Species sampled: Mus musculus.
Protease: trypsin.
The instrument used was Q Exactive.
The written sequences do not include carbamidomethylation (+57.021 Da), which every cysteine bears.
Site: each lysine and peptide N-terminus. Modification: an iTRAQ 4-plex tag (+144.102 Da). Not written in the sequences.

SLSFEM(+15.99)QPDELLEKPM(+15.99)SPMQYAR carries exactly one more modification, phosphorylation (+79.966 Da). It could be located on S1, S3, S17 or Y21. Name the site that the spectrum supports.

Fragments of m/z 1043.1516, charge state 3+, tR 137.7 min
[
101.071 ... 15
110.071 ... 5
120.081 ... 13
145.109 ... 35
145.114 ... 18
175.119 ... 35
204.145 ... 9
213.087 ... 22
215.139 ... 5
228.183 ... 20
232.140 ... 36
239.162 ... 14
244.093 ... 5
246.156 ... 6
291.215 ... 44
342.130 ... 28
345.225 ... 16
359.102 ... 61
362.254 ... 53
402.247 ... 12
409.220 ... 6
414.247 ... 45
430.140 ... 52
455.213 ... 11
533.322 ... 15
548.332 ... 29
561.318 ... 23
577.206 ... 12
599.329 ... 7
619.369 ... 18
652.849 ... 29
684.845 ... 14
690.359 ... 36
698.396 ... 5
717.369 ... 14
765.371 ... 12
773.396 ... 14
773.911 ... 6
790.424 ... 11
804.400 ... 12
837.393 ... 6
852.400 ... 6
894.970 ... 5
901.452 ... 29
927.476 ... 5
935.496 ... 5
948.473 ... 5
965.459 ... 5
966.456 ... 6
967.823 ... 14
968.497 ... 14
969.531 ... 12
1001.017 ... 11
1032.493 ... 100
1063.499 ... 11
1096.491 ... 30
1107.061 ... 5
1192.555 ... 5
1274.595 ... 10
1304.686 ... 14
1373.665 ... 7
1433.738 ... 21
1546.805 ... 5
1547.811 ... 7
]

The site is S3: SLS(+79.97)FEM(+15.99)QPDELLEKPM(+15.99)SPMQYAR. The evidence from b1 at 232.140 and b2 at 345.225 fits S3 and not S1. The ion evidence from y10++ at 684.845, y7 at 852.400 and y9 at 1096.491 matches a modified S3 and not a modification on S17. The signal assigned to y10++ at 684.845, y6 at 765.371 and y9 at 1096.491 is compatible with S3 and not with Y21.

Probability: 0.99
Peak labels:
  175.119 y1
  246.156 y2
  409.220 y3
  765.371 y6
  852.400 y7
  1096.491 y9
  684.845 y10++
  232.140 b1
  345.225 b2
  1032.493 y9-CH4SO
  1304.686 y10-CH4SO
  652.849 y10-CH4SO++
  1433.738 y11-CH4SO
  414.247 b3-H3PO4
  561.318 b4-H3PO4
  690.359 b5-H3PO4
  837.393 b6-H3PO4
  965.459 b7-H3PO4
  204.145 a1
  342.130 PDE internal
  455.213 PDEL internal
  101.071 imm. Q
  120.081 imm. F
  145.109 tag ion
  966.456 b7-H3PO4 isotope